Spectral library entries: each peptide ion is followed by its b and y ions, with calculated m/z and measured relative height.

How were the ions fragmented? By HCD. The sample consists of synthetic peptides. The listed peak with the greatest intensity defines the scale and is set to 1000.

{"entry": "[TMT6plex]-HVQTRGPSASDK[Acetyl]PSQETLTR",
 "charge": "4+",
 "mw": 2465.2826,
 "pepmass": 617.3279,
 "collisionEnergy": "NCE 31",
 "mz_values": [768.410,683.357,931.484,466.246,619.341,747.400,834.432,490.298,608.812,512.609,582.328,625.844,175.119,276.167,389.251,860.452,367.229,551.299,546.809,573.971,374.203],
 "intensity_values": [1000,750,500,410,270,230,220,170,130,110,90,60,40,40,40,40,30,30,20,20,10],
 "assignment": ["b12^2+","b11^2+","y8","y8^2+","y5","y6","y7","y4","y10^2+","b12^3+","b9^2+","b10^2+","y1","y2","y3","b14^2+","b1","y9^2+","b8^2+","b14^3+","y6^2+"]}

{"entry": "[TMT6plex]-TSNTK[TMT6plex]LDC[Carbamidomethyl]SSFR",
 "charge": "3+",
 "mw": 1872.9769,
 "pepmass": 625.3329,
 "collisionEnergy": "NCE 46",
 "mz_values": [656.282,175.119,609.858,495.803,331.218,532.293,771.309,418.250,633.341,884.393,322.187,409.219,496.251,552.345,689.874,733.390],
 "intensity_values": [1000,870,400,290,220,220,170,160,150,150,110,110,90,60,60,50],
 "assignment": ["y5","y1","b7^2+","b5^2+","b1","b3","y6","b2","b4","y7","y2","y3","y4","b6^2+","b8^2+","b9^2+"]}

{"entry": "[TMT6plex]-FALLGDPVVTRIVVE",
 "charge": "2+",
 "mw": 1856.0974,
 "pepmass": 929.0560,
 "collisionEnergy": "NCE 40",
 "mz_values": [1011.620,448.276,846.492,377.239,561.360,674.444,731.465,1042.613,615.382,699.919,1296.752,247.129,716.430,815.499,1183.668,756.461,805.995,943.545,1141.682,1409.836,1480.873,148.060,855.529,1126.647],
 "intensity_values": [1000,650,510,460,460,140,80,80,40,40,40,30,30,30,30,20,20,20,20,20,20,10,10,10],
 "assignment": ["y9","b2","b6","b1","b3","b4","b5","b8","y5","b11^2+","y12","y2","y6","y7","y11","b12^2+","b13^2+","b7","b9","y13","y14","y1","b14^2+","y10"]}

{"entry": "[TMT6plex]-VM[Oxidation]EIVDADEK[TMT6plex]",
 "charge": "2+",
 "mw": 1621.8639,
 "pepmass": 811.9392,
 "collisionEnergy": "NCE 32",
 "mz_values": [505.318,691.382,329.239,376.276,806.409,905.478,932.496,1118.560,605.317,1018.562,620.345,718.401,1147.604,476.274,817.469,1247.603,1294.640],
 "intensity_values": [1000,762,524,381,333,333,286,238,190,190,143,143,143,95,95,95,95],
 "assignment": ["y2","y4","b1","y1","y5","y6","b6","b8","b3","y7","y3","b4","y8","b2","b5","b9","y9"]}